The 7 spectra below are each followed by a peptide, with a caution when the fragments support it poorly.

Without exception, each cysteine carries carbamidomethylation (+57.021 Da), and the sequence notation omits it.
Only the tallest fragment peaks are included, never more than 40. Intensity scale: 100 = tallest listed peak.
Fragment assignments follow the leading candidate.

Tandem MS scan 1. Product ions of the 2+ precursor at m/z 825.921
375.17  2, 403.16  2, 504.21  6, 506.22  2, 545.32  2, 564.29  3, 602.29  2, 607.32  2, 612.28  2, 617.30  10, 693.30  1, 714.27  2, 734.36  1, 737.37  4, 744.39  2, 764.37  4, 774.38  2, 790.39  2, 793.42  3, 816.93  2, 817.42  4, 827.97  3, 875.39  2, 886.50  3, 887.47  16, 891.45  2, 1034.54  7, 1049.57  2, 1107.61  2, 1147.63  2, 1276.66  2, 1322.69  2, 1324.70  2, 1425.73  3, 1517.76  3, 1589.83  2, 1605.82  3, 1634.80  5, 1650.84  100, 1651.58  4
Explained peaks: [(887.47, "y8"), (1034.54, "y9 +F"), (1147.63, "y10 +L"), (1276.66, "y11 +E"), (375.17, "b2 +CK[+86.0368]"), (504.21, "b3 +E"), (617.30, "b4 +L"), (764.37, "b5 +F")]
ID: CK[+86.0368]ELFPVQMEGVK, possible, 40%; or none of these, possible, 60%
Measured neutral mass: 1649.827 Da

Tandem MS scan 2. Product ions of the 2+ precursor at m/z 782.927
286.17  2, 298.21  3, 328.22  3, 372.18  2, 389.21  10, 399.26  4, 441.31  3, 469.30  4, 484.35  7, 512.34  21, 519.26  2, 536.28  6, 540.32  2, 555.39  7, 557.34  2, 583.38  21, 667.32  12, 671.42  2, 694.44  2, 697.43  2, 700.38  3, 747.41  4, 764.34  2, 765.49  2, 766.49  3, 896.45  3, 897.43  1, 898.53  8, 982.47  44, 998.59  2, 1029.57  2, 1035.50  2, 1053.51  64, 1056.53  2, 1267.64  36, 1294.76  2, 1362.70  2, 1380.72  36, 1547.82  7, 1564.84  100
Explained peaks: [(389.21, "y3 +NQK"), (536.28, "y4 +F"), (667.32, "y5 +M"), (982.47, "y8 +SLD"), (1053.51, "y9 +A"), (1267.64, "y10 +K[+86.0368]"), (1380.72, "y11 +L"), (747.41, "y12^2 +L"), (298.21, "b3 +ALL"), (512.34, "b4 +K[+86.0368]"), (583.38, "b5 +A"), (898.53, "b8 +SLD"), (1029.57, "b9 +M"), (519.26, "y4-17"), (764.34, "y6-18"), (1035.50, "y9-18"), (1362.70, "y11-18"), (765.49, "b7-18"), (484.35, "a4"), (555.39, "a5"), (1564.84, "p"), (328.22, "internal-LK[+86.0368]"), (399.26, "internal-LK[+86.0368]A"), (441.31, "internal-LLK[+86.0368]")]
ID: ALLK[+86.0368]ASLDMFNQK, probable, 90%
Share of listed intensity explained: 91%; Measured neutral mass: 1563.839 Da; Residues the ladder does not order: S6-D8, N11-K13

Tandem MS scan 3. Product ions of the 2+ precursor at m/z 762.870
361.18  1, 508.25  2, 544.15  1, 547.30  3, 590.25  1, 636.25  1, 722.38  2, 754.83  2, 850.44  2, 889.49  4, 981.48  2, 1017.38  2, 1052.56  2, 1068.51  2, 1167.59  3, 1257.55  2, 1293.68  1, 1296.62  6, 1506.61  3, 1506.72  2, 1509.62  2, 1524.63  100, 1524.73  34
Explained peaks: [(547.30, "y4"), (889.49, "y6 +QK[+86.0368]"), (1052.56, "y7 +Y"), (1167.59, "y8 +D"), (1296.62, "y9 +E"), (636.25, "b5"), (1524.73, "p")]
ID: EVEDYQK[+86.0368]CIVR, possible, 40%; or none of these, possible, 60%
Measured neutral mass: 1523.725 Da

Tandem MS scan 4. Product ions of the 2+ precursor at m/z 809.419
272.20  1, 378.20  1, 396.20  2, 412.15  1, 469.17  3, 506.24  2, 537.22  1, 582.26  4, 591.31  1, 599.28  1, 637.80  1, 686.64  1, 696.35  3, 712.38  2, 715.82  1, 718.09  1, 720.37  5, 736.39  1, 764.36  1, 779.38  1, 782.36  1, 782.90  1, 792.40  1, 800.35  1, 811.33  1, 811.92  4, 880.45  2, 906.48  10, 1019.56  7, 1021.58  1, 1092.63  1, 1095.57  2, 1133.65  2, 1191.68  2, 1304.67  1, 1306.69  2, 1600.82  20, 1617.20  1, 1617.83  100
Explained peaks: [(506.24, "y4"), (720.37, "y5 +K[+86.0368]"), (906.48, "y7 +SV"), (1019.56, "y8 +L"), (1304.67, "y11 +DGL"), (599.28, "b6"), (736.39, "y13-18^2"), (412.15, "b4-17"), (469.17, "b5-17"), (582.26, "b6-17"), (782.36, "b8-17"), (880.45, "b9-18"), (1095.57, "b10-17"), (1617.83, "p")]
ID: QGQDGLLSVK[+86.0368]ETEK, possible, 40%; or none of these, possible, 60%
Measured neutral mass: 1616.823 Da

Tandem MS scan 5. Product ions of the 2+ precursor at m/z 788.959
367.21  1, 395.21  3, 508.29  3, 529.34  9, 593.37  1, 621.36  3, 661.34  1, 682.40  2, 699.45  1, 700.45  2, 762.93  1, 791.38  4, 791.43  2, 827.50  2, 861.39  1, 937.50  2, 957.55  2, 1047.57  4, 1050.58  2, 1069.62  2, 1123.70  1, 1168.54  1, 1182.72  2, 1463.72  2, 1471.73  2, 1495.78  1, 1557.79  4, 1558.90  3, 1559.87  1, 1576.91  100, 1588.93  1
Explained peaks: [(529.34, "y4"), (699.45, "y6 +GI"), (827.50, "y7 +Q"), (1069.62, "y9 +IE"), (1182.72, "y10 +L"), (395.21, "b4"), (508.29, "b5 +L"), (621.36, "b6 +I"), (367.21, "a4"), (1576.91, "p")]
ID: SHGLLIEQGIPK[+86.0368]AK, unlikely, 25%; or SHGLLIEQGIPKAK[+86.0368], unlikely, 10%; or none of these, likely, 65%
Too few site-determining ions to place the modification firmly.
Measured neutral mass: 1575.903 Da

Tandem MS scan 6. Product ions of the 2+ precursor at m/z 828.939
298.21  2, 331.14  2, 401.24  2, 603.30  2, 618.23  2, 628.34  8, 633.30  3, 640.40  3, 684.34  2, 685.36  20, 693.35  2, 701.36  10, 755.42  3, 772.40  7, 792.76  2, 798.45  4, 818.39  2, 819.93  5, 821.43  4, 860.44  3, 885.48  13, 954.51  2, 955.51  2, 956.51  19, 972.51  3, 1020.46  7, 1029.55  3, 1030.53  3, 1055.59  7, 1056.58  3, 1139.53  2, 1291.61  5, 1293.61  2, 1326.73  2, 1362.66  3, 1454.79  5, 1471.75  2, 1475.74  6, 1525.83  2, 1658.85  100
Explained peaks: [(628.34, "y5"), (685.36, "y6 +G"), (798.45, "y7 +L"), (885.48, "y8 +S"), (956.51, "y9 +A"), (1055.59, "y10 +V"), (1326.73, "y12 +GK[+86.0368]"), (1454.79, "y13 +Q"), (1525.83, "y14 +A"), (331.14, "b3 +MAQ"), (701.36, "b6 +GK[+86.0368]V"), (772.40, "b7 +A"), (972.51, "b9 +SL"), (684.34, "b6-17"), (954.51, "b9-18"), (819.93, "p-18^2"), (955.51, "b9-18 M+1")]
ID: MAQGK[+86.0368]VASLGPVEQR, probable, 90%
Share of listed intensity explained: 41%; Measured neutral mass: 1655.863 Da; Residues the ladder does not order: G4-K5, P11-R15

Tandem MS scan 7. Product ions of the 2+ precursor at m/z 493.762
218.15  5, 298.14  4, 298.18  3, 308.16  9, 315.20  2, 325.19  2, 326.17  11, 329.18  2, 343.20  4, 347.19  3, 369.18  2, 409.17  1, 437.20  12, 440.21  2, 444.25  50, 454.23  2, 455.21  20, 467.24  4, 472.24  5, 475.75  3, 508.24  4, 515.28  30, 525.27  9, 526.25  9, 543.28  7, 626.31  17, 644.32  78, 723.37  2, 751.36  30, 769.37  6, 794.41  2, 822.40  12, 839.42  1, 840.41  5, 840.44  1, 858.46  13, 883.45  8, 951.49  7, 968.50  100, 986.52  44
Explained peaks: [(218.15, "y2 +AK"), (347.19, "y3 +E"), (444.25, "y4 +P"), (515.28, "y5 +A"), (644.32, "y6 +E"), (858.46, "y7 +K[+86.0368]"), (343.20, "b2 +QK[+86.0368]"), (472.24, "b3 +E"), (543.28, "b4 +A"), (769.37, "b6 +PE"), (840.41, "b7 +A"), (329.18, "y3-18"), (626.31, "y6-18"), (840.44, "y7-18"), (325.19, "b2-18"), (326.17, "b2-17"), (454.23, "b3-18"), (455.21, "b3-17"), (525.27, "b4-18"), (526.25, "b4-17"), (751.36, "b6-18"), (822.40, "b7-18"), (315.20, "a2"), (986.52, "p"), (298.14, "internal-EAP"), (369.18, "internal-APEA")]
ID: QK[+86.0368]EAPEAK, probable, 90%
Share of listed intensity explained: 70%; Measured neutral mass: 985.509 Da; Residues the ladder does not order: none

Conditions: Taxon: Mus musculus. The study asks whether protein lactylation drives the transition from acute kidney injury to chronic kidney disease in mice. Severe and moderate ischemic AKI models (35 or 25 min bilateral renal ischemia) were compared, and the lactylome of kidney tissue was profiled over time after injury. Protease: trypsin. Instrument: timsTOF Pro. Multiply charged fragments may be listed at their singly charged m/z, since the data were charge-deconvoluted.